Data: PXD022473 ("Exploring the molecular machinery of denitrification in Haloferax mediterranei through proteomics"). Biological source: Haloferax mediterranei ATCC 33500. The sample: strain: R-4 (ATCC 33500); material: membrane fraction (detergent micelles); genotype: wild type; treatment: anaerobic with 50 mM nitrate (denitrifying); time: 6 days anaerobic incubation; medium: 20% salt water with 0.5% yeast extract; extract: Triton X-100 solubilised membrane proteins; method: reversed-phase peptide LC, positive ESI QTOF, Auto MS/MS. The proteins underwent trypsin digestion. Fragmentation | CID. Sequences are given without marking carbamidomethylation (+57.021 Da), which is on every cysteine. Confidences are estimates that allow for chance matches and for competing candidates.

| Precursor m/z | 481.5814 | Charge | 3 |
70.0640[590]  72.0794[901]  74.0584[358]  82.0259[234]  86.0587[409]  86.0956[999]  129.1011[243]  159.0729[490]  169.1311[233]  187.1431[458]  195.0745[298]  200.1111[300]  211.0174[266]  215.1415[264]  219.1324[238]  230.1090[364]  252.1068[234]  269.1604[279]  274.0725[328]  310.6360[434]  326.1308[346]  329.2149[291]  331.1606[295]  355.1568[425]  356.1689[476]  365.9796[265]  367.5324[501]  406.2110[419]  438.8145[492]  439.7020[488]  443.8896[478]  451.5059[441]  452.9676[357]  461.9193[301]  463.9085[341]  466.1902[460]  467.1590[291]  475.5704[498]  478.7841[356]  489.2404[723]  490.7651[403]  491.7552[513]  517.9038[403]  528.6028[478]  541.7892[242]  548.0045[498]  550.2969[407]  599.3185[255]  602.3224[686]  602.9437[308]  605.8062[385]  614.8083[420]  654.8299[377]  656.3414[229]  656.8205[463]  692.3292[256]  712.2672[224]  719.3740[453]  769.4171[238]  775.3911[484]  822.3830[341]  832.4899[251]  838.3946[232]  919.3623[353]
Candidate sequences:
1. (+42.01)-ATETQTGLSSHIR (good)
Modified residues: acetylation on the N-terminus
Molecular formula: C59H99N19O23
Theoretical neutral mass: 1441.7161 Da
Bond coverage: 4 of 12
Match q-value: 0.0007
Source protein: Uncharacterized protein (HFX_0389, I3R1L5)
Location: 2-14
Taxon: Haloferax mediterranei
Measured neutral mass: 1441.722 Da
Ions assigned:
- 86.0587: a1
- 86.0956: immonium L/I
- 326.1308: b3-H2O
- 331.1606: internal TQT
- 475.5704: precursor-H2O^3
- 490.7651: y9-H2O^2
- 541.7892: y10-NH3^2
- 550.2969: y10^2
- 599.3185: y5
- 605.8062: y11-H2O^2
- 614.8083: y11^2
- 656.3414: y12-H2O^2
- 656.8205: y12-NH3^2
- 769.4171: y7